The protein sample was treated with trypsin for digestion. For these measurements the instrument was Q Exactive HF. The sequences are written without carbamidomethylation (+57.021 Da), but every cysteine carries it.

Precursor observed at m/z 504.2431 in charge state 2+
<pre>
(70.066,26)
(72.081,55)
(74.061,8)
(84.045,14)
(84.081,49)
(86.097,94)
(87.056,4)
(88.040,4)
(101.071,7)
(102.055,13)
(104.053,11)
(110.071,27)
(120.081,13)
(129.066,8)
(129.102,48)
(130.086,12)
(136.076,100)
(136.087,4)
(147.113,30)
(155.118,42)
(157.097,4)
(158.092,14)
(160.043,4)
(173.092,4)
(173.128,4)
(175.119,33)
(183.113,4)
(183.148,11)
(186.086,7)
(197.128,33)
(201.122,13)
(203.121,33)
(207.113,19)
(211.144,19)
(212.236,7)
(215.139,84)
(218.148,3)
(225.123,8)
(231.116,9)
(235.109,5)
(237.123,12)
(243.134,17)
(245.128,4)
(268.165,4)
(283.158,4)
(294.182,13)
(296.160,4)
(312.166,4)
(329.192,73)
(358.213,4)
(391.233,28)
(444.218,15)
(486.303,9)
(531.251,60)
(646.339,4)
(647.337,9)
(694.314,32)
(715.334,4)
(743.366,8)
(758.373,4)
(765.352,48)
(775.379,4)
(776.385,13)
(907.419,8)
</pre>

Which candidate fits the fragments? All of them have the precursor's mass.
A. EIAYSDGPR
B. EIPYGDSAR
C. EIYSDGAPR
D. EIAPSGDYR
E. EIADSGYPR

EIAYSDGPR, listed as A. The b and y ions that match come to 7 for A, 3 for B, 3 for C, 4 for D and 4 for E.

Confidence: 99%
Marked peaks: 70.066 immonium P, 84.045 immonium E-H2O, 86.097 immonium L/I, 88.040 immonium D, 102.055 a1, 136.076 immonium Y, 158.092 y1-NH3, 175.119 y1, 207.113 internal AY-CO, 215.139 a2, 225.123 b2-H2O, 235.109 internal AY, 243.134 b2, 296.160 b3-H2O, 312.166 y3-NH3, 329.192 y3, 444.218 y4, 531.251 y5, 694.314 y6, 765.352 y7